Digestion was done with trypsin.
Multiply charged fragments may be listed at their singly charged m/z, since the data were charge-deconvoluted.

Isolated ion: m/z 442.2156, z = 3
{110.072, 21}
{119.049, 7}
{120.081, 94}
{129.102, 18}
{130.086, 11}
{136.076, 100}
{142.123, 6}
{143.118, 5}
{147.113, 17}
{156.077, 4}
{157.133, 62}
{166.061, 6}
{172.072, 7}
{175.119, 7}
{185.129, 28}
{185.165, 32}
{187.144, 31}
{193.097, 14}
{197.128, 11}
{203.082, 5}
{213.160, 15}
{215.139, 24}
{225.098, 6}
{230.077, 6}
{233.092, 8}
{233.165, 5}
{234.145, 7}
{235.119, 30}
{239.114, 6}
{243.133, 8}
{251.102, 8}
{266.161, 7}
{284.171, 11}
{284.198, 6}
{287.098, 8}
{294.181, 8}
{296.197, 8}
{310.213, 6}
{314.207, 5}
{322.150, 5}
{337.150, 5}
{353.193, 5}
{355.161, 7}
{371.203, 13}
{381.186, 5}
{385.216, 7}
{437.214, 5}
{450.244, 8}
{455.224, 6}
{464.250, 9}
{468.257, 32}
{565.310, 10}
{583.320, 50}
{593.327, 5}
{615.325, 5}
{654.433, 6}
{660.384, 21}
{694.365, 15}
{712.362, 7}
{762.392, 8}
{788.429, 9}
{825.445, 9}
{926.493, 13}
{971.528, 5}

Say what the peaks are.
110.072 immonium H | 120.081 immonium F | 129.102 y1-H2O | 130.086 y1-NH3 | 136.076 immonium Y | 147.113 y1 | 234.145 y2 | 251.102 a2 | 287.098 DNG internal | 322.150 PHS internal | 353.193 y3-H2O | 371.203 y3 | 450.244 y4-H2O | 468.257 y4 | 615.325 y5 | 762.392 y6

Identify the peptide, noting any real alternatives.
{"YDNGLFFPHSK": "firm, 99%"}